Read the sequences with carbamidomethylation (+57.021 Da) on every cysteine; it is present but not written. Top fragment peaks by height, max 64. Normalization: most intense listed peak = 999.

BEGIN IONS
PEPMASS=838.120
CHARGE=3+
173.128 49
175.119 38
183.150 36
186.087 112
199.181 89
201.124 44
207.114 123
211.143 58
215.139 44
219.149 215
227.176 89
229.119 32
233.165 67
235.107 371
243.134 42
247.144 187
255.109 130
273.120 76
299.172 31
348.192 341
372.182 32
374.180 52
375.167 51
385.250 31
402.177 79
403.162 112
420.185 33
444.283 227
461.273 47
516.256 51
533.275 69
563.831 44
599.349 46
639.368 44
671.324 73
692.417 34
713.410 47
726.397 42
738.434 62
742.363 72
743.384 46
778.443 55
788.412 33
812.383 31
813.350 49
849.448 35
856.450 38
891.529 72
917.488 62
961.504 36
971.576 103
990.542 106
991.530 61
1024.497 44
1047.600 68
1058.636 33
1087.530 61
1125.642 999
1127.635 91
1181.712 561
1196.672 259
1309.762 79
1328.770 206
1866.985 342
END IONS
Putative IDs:
1. ANSFIIGLEEELAPHLAFVGASVK - 0.90
Elemental formula: C116H182N28O34 | Monoisotopic mass: 2511.3373 Da | Share of listed intensity explained: 42% | Bonds covered: 11 of 23 | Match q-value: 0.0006 | Species: Danio rerio | Neutral mass: 2511.338 Da | Residues the ladder does not order: A1-N2, G7-E11, P14-H15, A17-V19, G20-K24
Ion assignments:
461.273: y5
778.443: y8
891.529: y9
1125.642: y11
1196.672: y12
1309.762: y13
1866.985: y18
990.542: y19++
186.087: b2
273.120: b3
420.185: b4
533.275: b5
255.109: b3-H2O
402.177: b4-H2O
403.162: b4-NH3
348.192: internal SFI

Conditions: Sample source (organism): Danio rerio. The study asks how Notch signaling affects bone regeneration after mandibular injury in zebrafish, using pharmacological Notch inhibition and conditional transgenic Notch stimulation. Proteomics of the regenerating mandible tissue was used to examine how Notch shapes the metabolic landscape of the callus. Digestion was done with trypsin. Run on Q Exactive HF. The peak lists were processed by MaxQuant, which moves fragments of known charge to their 1+ m/z.